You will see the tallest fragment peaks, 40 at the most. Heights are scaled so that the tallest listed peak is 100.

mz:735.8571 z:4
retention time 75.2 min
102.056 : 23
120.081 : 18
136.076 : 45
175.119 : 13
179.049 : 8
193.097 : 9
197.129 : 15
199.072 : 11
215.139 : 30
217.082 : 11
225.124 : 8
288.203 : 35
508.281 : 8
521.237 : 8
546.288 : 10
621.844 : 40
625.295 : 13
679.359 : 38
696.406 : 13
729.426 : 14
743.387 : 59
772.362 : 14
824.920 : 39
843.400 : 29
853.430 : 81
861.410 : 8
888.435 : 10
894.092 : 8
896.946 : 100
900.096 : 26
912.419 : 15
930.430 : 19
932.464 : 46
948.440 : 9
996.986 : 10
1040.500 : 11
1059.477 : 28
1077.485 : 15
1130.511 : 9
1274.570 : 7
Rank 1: ELEDRFASEASGYQDNIARLEEEIR
Conf.: confident
PTMs: none
Molecular formula: C124H194N36O47
Calculated mass: 2939.3897 Da
Mass error: +3.3 ppm
Cleavages seen: 14 of 24
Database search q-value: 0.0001
Protein match: Desmin (DES, P17661)
Position in protein: 351-375
Species: Homo sapiens
Residues the ladder does not order: E1-L2, E3-A7, N16-I17, A18-E21
Identified fragments: 102.056 [a1], 120.081 [immonium F], 136.076 [immonium Y], 175.119 [y1], 199.072 [internal-SE-H2O], 215.139 [a2], 217.082 [internal-SE], 225.124 [b2-H2O], 288.203 [y2], 508.281 [y8++], 546.288 [y4], 621.844 [y10++], 625.295 [b5-H2O], 679.359 [y11++], 743.387 [y12++], 772.362 [b6-H2O], 824.920 [y13++], 843.400 [b7-H2O], 853.430 [y14++], 861.410 [b7], 888.435 [y15-NH3++], 896.946 [y15++], 900.096 [y23+++], 930.430 [b8-H2O], 932.464 [y16++], 948.440 [b8], 996.986 [y17++], 1040.500 [y18++], 1059.477 [b9-H2O], 1077.485 [b9], 1130.511 [b10-H2O], 1274.570 [b12-H2O]

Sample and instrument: This one is from Homo sapiens. Enzyme used for proteolysis: trypsin. The measurements were made on Q Exactive.